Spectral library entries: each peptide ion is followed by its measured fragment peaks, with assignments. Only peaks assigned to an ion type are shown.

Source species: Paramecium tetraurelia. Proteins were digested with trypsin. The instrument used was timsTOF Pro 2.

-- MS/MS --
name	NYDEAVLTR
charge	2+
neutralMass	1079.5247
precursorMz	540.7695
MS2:
[84.045,18] <imm. E-H2O>;
[86.097,55] <imm. L/I>;
[87.055,10] <a1>;
[88.040,21] <imm. D>;
[136.075,63] <imm. Y>;
[175.118,11] <y1>;
[250.118,78] <a2>;
[278.110,7] <b2>;
[389.246,10] <y3>;
[488.318,26] <y4>;
[559.354,31] <y5>;
[688.394,36] <y6>;
[785.416,10] <y7-H2O>;
[803.422,100] <y7>
Probability correct: 99%

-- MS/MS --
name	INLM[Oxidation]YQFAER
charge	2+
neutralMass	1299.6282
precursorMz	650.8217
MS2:
[101.070,4] <imm. Q>;
[102.055,15] <imm. E>;
[120.081,8] <imm. F>;
[136.075,19] <imm. Y>;
[175.118,18] <y1>;
[200.138,18] <a2>;
[211.107,8] <b2-NH3>;
[228.133,48] <b2>;
[233.129,8] <LM[Oxidation]-CO internal>;
[261.126,17] <LM[Oxidation] internal>;
[341.216,19] <b3>;
[375.201,5] <y3>;
[522.267,10] <y4>;
[585.276,9] <y9-H2O(2+)>;
[813.383,100] <y6>;
[896.421,15] <y7-CH4SO>;
[960.413,35] <y7>;
[1073.498,10] <y8>
Probability correct: 99%

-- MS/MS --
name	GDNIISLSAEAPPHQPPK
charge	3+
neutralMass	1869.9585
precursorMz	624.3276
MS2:
[129.102,16] <y1-H2O>;
[130.086,5] <y1-NH3>;
[147.112,8] <y1>;
[173.056,5] <b2>;
[173.128,6] <IS-CO internal>;
[201.123,8] <IS internal>;
[226.153,3] <y2-H2O>;
[244.165,9] <y2>;
[269.087,4] <b3-H2O>;
[287.097,26] <b3>;
[341.217,41] <y3>;
[372.186,25] <a4>;
[400.179,6] <b4>;
[400.717,5] <y7(2+)>;
[460.228,9] <PPHQ internal>;
[703.377,8] <y6>;
[800.434,100] <y7>;
[871.475,13] <y8>
Probability correct: 99%

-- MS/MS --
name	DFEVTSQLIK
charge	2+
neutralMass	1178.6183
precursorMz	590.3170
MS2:
[84.081,3] <imm. K-NH3>;
[86.097,30] <imm. L/I>;
[88.040,2] <a1>;
[101.071,2] <imm. Q>;
[102.055,2] <imm. E>;
[120.081,16] <imm. F>;
[129.102,6] <y1-H2O>;
[130.086,7] <y1-NH3>;
[147.112,16] <y1>;
[173.129,2] <VT-CO internal>;
[183.113,3] <VT-H2O internal>;
[201.123,8] <VT internal>;
[235.107,100] <a2>;
[245.091,2] <b2-H2O>;
[260.196,3] <y2>;
[263.102,37] <b2>;
[317.145,4] <TSQ internal>;
[373.279,3] <y3>;
[392.143,22] <b3>;
[430.228,8] <TSQL internal>;
[588.367,12] <y5>;
[689.417,50] <y6>;
[788.486,42] <y7>;
[899.513,3] <y8-H2O>;
[917.530,28] <y8>
Probability correct: 99%

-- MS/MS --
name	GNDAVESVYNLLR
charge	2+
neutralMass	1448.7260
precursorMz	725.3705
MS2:
[175.119,10] <y1>;
[287.098,37] <b3>;
[358.133,10] <b4>;
[678.391,13] <y5>;
[864.491,16] <y7>;
[993.528,100] <y8>;
[1092.608,24] <y9>
Probability correct: 99%